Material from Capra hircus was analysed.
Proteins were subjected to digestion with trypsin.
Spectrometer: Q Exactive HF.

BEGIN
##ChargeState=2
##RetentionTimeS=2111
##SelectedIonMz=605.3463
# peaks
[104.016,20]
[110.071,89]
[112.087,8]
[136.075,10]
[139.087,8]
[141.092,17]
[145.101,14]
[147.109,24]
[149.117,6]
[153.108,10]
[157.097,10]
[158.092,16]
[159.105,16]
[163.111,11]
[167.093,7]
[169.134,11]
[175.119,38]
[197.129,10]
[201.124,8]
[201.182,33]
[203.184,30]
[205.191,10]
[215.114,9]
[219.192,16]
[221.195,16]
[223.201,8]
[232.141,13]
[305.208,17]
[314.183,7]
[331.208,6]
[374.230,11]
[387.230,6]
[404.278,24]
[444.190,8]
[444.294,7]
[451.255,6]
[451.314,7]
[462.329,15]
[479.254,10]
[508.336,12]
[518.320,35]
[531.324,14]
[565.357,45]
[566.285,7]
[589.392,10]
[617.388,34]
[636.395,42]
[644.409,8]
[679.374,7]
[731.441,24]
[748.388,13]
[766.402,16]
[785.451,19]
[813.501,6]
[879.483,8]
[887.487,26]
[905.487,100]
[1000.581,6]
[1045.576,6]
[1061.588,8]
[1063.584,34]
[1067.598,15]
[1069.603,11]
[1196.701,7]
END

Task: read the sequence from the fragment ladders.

A neutral mass of 1208.678 Da follows from the precursor at m/z 605.3463 with charge 2+.

The y series goes from the C-terminus, and its starting value is water plus a proton (19.018):
y1 175.119: +156.101 = R
y2 232.141: +57.022 = G
y3 331.208: +99.067 = V
y4 444.294: +113.086 = L/I
y5 531.324: +87.030 = S
y6 644.409: +113.085 = L/I
y7 731.441: +87.032 = S
From the end of the y ladder to the whole peptide (MH+): 478.24 = an unassigned stretch

The b-ion series, read from the N-terminus, with a start of 1.007 (one proton):
b 479.254: +478.247 = an unassigned stretch
b 566.285: +87.031 = S
b 679.374: +113.089 = L/I
b 766.402: +87.028 = S
b 879.483: +113.081 = L/I
What remains between the final b ion and the whole peptide (MH+, less water)? 312.19 = a mass that would fit R + R

Result: [478.247]SLSLVGR, incomplete where a mass is shown. L = Leu or Ile.

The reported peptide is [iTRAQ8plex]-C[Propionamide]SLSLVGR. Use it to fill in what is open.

The gap of 478.247 is [iTRAQ8plex]-C[Propionamide], calculated 478.252.
The peptide's calculated mass is 1208.685 Da.

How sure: 90%
Peak annotations:
  112.087 imm. R-NH3
  158.092 y1-NH3
  175.119 y1
  215.114 y2-NH3
  232.141 y2
  314.183 y3-NH3
  331.208 y3
  444.294 y4
  451.255 a1
  479.254 b1
  531.324 y5
  566.285 b2
  644.409 y6
  679.374 b3
  731.441 y7
  748.388 b4-H2O
  766.402 b4
  879.483 b5